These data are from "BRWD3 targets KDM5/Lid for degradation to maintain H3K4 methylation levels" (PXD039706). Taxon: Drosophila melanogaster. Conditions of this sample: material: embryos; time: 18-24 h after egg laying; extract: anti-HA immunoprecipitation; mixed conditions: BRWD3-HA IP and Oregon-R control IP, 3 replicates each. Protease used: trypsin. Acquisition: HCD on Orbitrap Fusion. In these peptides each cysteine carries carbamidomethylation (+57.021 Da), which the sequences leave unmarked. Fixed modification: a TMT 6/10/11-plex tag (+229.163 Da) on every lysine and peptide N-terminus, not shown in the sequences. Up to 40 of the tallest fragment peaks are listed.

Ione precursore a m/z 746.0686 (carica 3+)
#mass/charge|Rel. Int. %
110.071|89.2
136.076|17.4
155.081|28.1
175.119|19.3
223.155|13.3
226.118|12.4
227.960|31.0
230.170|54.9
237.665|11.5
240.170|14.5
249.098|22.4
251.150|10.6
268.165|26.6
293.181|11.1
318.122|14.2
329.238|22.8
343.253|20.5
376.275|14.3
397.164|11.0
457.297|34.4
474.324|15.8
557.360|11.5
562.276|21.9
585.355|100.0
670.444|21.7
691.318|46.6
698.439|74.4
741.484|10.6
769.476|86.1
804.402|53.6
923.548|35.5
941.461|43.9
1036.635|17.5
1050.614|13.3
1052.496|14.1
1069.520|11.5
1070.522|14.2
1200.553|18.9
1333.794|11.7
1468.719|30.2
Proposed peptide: VQQIAPGIMQHIEQVCR
Probability: 99%
Modifications: only the fixed ones
Theoretical neutral mass: 2235.1819 Da
Share of listed intensity explained: 81%
Cleavages seen: 13 of 16
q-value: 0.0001
Fragment ions:
175.12: y1
562.28: y4
691.32: y5
804.40: y6
941.46: y7
1069.52: y8
1200.55: y9
329.24: b1
457.30: b2
585.36: b3
698.44: b4
769.48: b5
923.55: b7
1036.64: b8
318.12: y2-NH3
1052.50: y8-NH3
557.36: a3
670.44: a4
741.48: a5
155.08: int. PG
223.16: int. HI-CO
226.12: int. APG
251.15: int. HI
268.17: int. PGI
397.16: int. MQH
110.07: imm H
230.17: whole tag
1070.52: y8 M+1